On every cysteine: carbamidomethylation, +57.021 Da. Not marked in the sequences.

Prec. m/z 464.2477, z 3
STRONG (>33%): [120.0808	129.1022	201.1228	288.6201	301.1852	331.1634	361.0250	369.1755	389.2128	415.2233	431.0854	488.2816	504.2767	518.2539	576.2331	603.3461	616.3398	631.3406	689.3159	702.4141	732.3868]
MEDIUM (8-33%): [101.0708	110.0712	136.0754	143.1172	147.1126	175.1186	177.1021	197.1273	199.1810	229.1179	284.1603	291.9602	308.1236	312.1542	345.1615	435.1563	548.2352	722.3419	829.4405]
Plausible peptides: none found
Observed mass: 1389.721 Da

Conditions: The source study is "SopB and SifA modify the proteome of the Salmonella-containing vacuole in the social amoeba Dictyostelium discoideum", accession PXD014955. The study covers Dictyostelium discoideum and Salmonella enterica subsp. enterica serovar Typhimurium str. 14028S. Peptides were generated by digestion with trypsin. For these measurements the instrument was Q Exactive and fragmentation was done by HCD.